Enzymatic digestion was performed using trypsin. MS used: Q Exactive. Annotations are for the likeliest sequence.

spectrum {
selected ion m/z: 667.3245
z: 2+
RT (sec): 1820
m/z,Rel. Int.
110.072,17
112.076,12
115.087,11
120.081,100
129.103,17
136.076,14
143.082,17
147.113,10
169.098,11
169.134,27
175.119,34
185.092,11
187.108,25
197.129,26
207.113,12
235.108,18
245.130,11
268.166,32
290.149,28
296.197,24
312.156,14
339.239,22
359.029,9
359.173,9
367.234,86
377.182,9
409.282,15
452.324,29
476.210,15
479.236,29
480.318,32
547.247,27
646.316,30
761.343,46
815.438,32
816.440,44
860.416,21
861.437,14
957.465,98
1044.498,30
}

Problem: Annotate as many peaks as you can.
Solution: 115.087: a2, 120.081: immonium F, 143.082: b2, 169.134: PV-CO internal, 175.119: y1, 185.092: SP internal, 197.129: PV internal, 207.113: FS-CO internal, 235.108: FS internal, 290.149: b3, 312.156: PVD internal, 359.173: b4-H2O, 377.182: b4, 476.210: y4, 479.236: y9++, 547.247: y5, 646.316: y6, 761.343: y7, 860.416: y8, 957.465: y9, 1044.498: b11

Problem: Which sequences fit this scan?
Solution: AAFSPVDVAGEDR
Match confidence: 99%

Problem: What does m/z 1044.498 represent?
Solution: Ion b11 is the peak at m/z 1044.498: the first 11 residues (AAFSPVDVAGE), charge 1+.

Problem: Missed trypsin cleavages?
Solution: No site was missed.